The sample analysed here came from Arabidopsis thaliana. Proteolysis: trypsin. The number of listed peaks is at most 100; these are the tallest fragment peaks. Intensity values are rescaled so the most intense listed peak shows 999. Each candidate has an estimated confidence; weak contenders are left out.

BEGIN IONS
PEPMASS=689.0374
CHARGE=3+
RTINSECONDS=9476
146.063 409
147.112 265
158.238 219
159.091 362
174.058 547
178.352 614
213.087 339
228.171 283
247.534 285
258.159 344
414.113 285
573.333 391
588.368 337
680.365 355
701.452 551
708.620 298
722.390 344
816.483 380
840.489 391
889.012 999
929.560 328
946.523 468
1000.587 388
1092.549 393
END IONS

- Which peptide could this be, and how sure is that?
  [+42.0106]-MDPTQISHLALDIGGTLIK
ID confidence: almost certain
Lower-ranked matches: none

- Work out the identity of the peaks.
  889.012: y(17)++, 701.452: y(7), 174.058: b(1), 946.523: y(18)++, 146.063: a(1), 840.489: y(16)++, 816.483: y(8), 213.087: internal DP, 588.368: y(6), 929.560: y(9), 147.112: y(1)

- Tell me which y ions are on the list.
  y1, y6, y7, y8, y9, y16, y17 and y18.